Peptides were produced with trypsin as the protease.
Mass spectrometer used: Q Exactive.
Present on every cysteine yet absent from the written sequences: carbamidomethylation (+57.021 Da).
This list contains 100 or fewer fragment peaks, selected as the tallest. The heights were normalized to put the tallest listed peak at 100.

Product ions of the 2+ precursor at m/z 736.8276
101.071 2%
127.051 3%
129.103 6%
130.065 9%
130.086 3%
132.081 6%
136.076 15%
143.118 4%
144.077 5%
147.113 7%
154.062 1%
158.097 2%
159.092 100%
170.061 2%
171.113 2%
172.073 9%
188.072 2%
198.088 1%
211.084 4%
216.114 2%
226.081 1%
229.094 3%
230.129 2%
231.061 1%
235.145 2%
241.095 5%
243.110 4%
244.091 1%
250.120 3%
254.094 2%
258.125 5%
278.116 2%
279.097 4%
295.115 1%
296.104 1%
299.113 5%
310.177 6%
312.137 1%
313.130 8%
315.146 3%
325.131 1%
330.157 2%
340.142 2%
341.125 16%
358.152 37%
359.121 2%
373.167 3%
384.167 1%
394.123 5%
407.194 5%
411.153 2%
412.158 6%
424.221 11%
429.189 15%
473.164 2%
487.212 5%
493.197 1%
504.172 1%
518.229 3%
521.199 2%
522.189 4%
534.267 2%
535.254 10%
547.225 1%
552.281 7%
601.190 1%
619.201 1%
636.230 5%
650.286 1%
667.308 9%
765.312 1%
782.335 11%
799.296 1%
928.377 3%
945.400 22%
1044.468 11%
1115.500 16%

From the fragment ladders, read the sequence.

The 2+ precursor at m/z 736.8276 corresponds to a neutral mass of 1471.641 Da.

y ions, from the C-terminus, starting at water plus a proton (19.018):
y1 147.113: +128.095 = K
y2 310.177: +163.064 = Y
y3 424.221: +114.044 = N
y4 552.281: +128.060 = Q
y5 667.308: +115.027 = D
y6 782.335: +115.027 = D
y7 945.400: +163.065 = Y
y8 1044.468: +99.068 = V
y9 1115.500: +71.032 = A
End of the y ladder to MH+: 357.15 = a gap, not read here

b ions in order from the N-terminus, measured from a proton (1.007):
b2 172.073: +171.066 = a gap that fits G + N (order open)
b3 358.152: +186.079 = W
b4 429.189: +71.037 = A

Reading, N- to C-terminus: (171.066 Da)WAVYDDQNYK (unresolved stretches are given as masses).

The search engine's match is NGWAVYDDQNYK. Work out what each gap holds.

- NG: calculated 171.064, observed 171.066
The peptide's calculated mass is 1471.637 Da.

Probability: 0.99
Identified fragments:
- 159.092: Imm-W
- 358.152: b3
- 945.400: y7
- 341.125: b3-NH3
- 1115.500: y9
- 429.189: b4
- 136.076: Imm-Y
- 424.221: y3
- 1044.468: y8
- 782.335: y6
- 535.254: y4-NH3
- 667.308: y5
- 172.073: b2
- 552.281: y4
- 147.113: y1
- 310.177: y2
- 129.103: y1-H2O
- 144.077: a2
- 258.125: int WA
- 394.123: int YDD
- 407.194: y3-NH3
- 279.097: int YD
- 243.110: int QN
- 522.189: int YDDQ
- 143.118: int AV-CO
- 315.146: int GWA
- 130.086: y1-NH3
- 928.377: y7-NH3
- 250.120: int NY-CO
- 101.071: Imm-Q
- 171.113: int AV
- 330.157: a3
- 534.267: y4-H2O
- 340.142: b3-H2O
- 359.121: int DDQ
- 521.199: int DQNY
- 473.164: int DDQN
- 230.129: int WA-CO
- 278.116: int NY
- 650.286: y5-NH3
- 765.312: y6-NH3
- 493.197: int VYDD
- 154.062: b2-H2O
- 231.061: int DD